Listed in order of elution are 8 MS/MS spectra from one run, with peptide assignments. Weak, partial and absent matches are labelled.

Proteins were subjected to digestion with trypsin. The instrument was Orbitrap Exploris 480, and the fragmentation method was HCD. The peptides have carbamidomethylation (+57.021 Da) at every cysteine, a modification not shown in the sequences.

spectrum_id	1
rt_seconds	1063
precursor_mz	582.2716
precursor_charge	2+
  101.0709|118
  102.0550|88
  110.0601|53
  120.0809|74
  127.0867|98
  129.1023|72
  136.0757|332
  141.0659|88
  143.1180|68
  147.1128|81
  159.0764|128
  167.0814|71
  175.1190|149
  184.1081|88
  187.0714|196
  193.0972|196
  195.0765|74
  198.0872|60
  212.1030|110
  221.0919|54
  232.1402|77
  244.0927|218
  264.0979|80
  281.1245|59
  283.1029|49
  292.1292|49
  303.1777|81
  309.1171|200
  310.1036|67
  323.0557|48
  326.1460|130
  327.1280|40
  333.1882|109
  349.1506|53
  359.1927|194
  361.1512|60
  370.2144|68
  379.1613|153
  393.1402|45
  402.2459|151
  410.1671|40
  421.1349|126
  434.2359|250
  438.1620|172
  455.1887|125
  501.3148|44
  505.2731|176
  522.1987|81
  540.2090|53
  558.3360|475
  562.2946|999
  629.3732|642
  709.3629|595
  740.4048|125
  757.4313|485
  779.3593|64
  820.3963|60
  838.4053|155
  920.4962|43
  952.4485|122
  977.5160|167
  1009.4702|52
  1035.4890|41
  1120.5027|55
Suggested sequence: (+26.02)-QGNEFGATTGR
Confidence in the match: 85%
Runners-up: something unlisted (prob. 15%)
Modifications: an acetaldehyde adduct on the N-terminus; Calculated monoisotopic mass: 1162.5367 Da; Backbone bonds with an ion: 10 of 10
Explained peaks: 175.1190 y1 +R; 232.1402 y2 +G; 333.1882 y3 +T; 434.2359 y4 +T; 505.2731 y5 +A; 562.2946 y6 +G; 709.3629 y7 +F; 838.4053 y8 +E; 952.4485 y9 +N; 1009.4702 y10 +G; 212.1030 b2 +(+26.02)-QG; 326.1460 b3 +N; 455.1887 b4 +E; 820.3963 y8-H2O; 195.0765 b2-NH3; 309.1171 b3-NH3; 438.1620 b4-NH3; 127.0867 a1; 184.1081 a2; 141.0659 TG-H2O internal; 159.0764 TG internal; 244.0927 NE internal; 101.0709 immonium Q; 102.0550 immonium E; 120.0809 immonium F

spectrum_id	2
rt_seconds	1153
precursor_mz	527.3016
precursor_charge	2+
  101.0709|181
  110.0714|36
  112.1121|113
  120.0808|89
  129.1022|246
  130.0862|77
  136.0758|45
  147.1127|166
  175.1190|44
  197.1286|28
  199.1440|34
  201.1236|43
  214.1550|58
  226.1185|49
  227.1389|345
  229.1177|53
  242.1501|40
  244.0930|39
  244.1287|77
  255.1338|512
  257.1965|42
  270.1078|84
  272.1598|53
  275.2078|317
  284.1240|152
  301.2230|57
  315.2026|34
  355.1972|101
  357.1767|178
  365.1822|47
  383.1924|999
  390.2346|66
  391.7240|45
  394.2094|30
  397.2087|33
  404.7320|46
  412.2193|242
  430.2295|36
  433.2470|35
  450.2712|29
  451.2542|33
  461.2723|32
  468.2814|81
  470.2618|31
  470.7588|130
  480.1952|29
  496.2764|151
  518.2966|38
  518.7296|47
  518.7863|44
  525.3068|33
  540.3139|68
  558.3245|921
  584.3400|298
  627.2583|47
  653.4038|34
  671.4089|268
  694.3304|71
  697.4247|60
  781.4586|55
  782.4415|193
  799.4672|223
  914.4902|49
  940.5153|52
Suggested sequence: (+26.02)-LDQLPADKK
Confidence in the match: 75%
Runners-up: something unlisted (prob. 25%)
Explained peaks: 147.1127 y1 +K; 275.2078 y2 +K; 390.2346 y3 +D; 461.2723 y4 +A; 558.3245 y5 +P; 671.4089 y6 +L; 799.4672 y7 +Q; 914.4902 y8 +D; 255.1338 b2 +(+26.02)-LD; 383.1924 b3 +Q; 496.2764 b4 +L; 129.1022 y1-H2O; 130.0862 y1-NH3; 257.1965 y2-H2O; 540.3139 y5-H2O; 653.4038 y6-H2O; 781.4586 y7-H2O; 782.4415 y7-NH3; 391.7240 y7-NH3++; 365.1822 b3-H2O; 112.1121 a1; 227.1389 a2; 355.1972 a3; 468.2814 a4; 518.2966 precursor-H2O++; 518.7863 precursor-NH3++; 214.1550 QL-CO internal; 242.1501 QL internal; 244.0930 DQ internal; 244.1287 DK internal; 284.1240 PAD internal; 357.1767 DQL internal; 397.2087 LPAD internal; 412.2193 PADK internal; 101.0709 immonium Q

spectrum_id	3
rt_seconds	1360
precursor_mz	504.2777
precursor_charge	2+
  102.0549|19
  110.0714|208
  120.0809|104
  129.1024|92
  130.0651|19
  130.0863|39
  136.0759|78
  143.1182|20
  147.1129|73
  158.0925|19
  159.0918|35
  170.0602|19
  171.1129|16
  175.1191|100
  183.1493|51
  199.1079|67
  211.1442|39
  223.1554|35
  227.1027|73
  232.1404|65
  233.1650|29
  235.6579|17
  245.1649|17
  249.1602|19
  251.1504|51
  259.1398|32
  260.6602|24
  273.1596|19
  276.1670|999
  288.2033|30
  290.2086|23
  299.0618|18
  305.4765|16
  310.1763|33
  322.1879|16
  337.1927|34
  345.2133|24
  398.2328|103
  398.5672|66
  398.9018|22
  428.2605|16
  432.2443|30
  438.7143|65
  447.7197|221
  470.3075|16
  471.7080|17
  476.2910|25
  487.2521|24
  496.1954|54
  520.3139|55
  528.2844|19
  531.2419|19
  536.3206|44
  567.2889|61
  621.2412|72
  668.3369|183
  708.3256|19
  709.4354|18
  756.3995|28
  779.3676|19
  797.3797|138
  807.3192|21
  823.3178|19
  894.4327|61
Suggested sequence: HLDLPAGAGR as its M+1 isotope
Confidence in the match: 40%
Runners-up: something unlisted (prob. 60%)
Explained peaks: 175.1191 y1 +R; 232.1404 y2 +G; 528.2844 y6; 756.3995 y8 +DL; 251.1504 b2 +HL; 158.0925 y1-NH3; 223.1554 a2; 110.0714 immonium H

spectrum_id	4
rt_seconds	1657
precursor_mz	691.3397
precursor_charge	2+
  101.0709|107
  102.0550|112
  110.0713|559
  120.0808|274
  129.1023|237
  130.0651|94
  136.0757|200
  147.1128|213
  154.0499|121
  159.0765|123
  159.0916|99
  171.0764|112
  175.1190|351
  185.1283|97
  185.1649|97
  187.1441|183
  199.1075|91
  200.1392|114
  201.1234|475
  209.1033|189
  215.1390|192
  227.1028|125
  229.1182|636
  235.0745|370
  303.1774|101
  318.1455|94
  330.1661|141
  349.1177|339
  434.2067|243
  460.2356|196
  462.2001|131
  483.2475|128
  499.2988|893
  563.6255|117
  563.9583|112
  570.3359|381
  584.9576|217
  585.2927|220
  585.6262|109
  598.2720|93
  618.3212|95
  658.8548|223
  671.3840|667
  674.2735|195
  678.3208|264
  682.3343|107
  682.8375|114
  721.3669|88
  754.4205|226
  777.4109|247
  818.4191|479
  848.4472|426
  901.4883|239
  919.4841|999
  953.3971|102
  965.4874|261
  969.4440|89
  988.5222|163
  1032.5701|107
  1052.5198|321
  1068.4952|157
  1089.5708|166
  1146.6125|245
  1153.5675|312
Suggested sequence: VETSFM(+15.99)TAPQVR
Confidence in the match: 99%
Modifications: oxidation on M6; Calculated monoisotopic mass: 1380.6708 Da; Backbone bonds with an ion: 8 of 11
Explained peaks: 175.1190 y1 +R; 499.2988 y4 +PQV; 570.3359 y5 +A; 671.3840 y6 +T; 818.4191 y7 +M(+15.99); 965.4874 y8 +F; 483.2475 y8++; 1052.5198 y9 +S; 1153.5675 y10 +T; 229.1182 b2 +VE; 330.1661 b3 +T; 754.4205 y7-CH4SO; 901.4883 y8-CH4SO; 988.5222 y9-CH4SO; 1089.5708 y10-CH4SO; 201.1234 a2; 682.3343 precursor-H2O++; 101.0709 immonium Q; 102.0550 immonium E; 120.0808 immonium F; 682.8375 precursor-H2O++ iso1

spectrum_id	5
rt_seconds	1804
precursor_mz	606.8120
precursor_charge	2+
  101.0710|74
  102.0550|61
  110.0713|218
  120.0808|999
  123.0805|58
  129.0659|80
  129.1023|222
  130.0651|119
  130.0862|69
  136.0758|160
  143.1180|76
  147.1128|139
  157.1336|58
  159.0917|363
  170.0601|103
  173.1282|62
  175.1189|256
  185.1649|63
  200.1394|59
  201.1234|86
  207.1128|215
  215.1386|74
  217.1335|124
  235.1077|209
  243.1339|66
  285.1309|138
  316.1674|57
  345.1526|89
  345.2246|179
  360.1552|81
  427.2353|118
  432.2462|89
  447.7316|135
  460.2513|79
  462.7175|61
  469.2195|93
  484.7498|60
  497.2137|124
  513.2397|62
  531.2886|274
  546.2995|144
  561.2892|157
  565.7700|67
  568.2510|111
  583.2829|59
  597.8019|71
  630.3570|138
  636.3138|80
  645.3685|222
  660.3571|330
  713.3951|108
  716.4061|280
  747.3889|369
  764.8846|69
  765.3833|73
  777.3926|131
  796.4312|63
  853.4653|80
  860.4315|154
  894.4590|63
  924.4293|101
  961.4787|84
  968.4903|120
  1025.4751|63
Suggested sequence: (+26.02)-FADHAVSVANR
Confidence in the match: 85%
Runners-up: something unlisted (prob. 15%)
Modifications: an acetaldehyde adduct on the N-terminus; Calculated monoisotopic mass: 1211.6047 Da; Backbone bonds with an ion: 6 of 10; Protein match: Phosphate-specific transport system accessory protein PhoU (phoU, A0A2A2UH92)
Explained peaks: 175.1189 y1 +R; 546.2995 y5; 645.3685 y6 +V; 716.4061 y7 +A; 853.4653 y8 +H; 427.2353 y8++; 968.4903 y9 +D; 484.7498 y9++; 360.1552 b3 +(+26.02)-FAD; 497.2137 b4 +H; 568.2510 b5 +A; 217.1335 a2; 469.2195 a4; 597.8019 precursor-H2O++; 110.0713 immonium H; 120.0808 immonium F

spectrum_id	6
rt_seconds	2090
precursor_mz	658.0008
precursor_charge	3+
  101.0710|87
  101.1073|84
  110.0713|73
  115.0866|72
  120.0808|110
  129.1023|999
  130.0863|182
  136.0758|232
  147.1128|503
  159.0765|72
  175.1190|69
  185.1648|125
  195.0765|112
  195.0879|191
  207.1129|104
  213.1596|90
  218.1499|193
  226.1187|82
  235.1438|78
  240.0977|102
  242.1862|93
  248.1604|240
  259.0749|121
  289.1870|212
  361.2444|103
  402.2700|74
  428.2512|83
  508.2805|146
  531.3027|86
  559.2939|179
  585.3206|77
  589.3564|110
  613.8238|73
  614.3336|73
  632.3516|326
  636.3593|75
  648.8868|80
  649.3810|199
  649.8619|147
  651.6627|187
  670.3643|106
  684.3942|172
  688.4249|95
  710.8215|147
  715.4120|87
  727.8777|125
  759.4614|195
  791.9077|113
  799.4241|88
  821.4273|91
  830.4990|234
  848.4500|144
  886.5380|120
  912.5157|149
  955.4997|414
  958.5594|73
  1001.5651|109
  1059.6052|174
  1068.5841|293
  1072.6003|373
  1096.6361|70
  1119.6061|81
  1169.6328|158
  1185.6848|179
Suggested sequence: QM(+15.99)LQDLGREPTPEELAK as its M+1 isotope
Confidence in the match: 99%
Modifications: oxidation on M2; Calculated monoisotopic mass: 1969.9779 Da; Backbone bonds with an ion: 7 of 16
Explained peaks: 147.1128 y1 +K; 218.1499 y2 +A; 613.8238 y11++; 670.3643 y12++ +L; 727.8777 y13++ +D; 791.9077 y14++ +Q; 848.4500 y15++ +L; 129.1023 y1-H2O; 130.0863 y1-NH3; 259.0749 b2-NH3; 101.0710 a1; 651.6627 precursor-H2O+++; 101.1073 immonium K

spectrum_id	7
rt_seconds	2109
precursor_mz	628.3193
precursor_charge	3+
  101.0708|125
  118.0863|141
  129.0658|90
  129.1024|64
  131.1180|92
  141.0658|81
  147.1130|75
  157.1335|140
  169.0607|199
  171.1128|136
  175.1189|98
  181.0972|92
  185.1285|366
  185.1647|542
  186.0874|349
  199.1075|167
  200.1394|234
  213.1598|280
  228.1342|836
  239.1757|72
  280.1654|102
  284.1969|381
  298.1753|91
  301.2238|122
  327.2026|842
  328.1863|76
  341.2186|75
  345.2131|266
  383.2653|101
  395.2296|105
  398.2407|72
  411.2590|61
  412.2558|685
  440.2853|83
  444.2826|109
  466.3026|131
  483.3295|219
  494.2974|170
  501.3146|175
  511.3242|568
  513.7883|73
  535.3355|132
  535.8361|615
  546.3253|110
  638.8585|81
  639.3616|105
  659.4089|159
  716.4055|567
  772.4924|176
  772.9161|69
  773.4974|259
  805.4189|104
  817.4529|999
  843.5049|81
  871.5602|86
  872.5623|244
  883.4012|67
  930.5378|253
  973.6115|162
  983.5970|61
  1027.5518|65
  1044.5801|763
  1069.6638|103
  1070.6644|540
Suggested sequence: none found

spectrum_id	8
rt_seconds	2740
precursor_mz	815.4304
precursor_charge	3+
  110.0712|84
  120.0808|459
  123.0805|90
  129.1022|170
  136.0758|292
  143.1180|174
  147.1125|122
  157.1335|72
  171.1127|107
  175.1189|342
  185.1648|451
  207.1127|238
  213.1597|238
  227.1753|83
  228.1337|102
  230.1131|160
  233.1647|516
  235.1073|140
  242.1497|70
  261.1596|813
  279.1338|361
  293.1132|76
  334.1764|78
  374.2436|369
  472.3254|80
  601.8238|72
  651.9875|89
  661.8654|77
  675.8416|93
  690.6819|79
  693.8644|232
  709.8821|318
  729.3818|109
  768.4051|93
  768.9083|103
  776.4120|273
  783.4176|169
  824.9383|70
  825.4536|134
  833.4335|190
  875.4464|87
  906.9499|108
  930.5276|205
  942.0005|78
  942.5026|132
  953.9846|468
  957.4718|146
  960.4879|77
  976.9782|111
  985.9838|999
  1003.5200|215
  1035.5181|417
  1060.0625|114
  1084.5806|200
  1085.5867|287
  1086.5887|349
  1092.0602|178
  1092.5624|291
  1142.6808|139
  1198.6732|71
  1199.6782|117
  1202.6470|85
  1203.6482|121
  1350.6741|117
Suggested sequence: FLLVGTM(+15.99)NPEEGELRPQLLDR as its M+1 isotope
Confidence in the match: 90%
Modifications: oxidation on M7; Calculated monoisotopic mass: 2442.2577 Da; Backbone bonds with an ion: 8 of 20
Explained peaks: 175.1189 y1 +R; 776.4120 y13++; 833.4335 y14++ +N; 906.9499 y15++ +M(+15.99); 957.4718 y16++ +T; 985.9838 y17++ +G; 1035.5181 y18++ +V; 690.6819 y18+++; 1092.0602 y19++ +L; 261.1596 b2 +FL; 374.2436 b3 +L; 953.9846 y17-CH4SO++; 976.9782 y17-H2O++; 1003.5200 y18-CH4SO++; 1060.0625 y19-CH4SO++; 233.1647 a2; 120.0808 immonium F; 1092.5624 y19++ iso1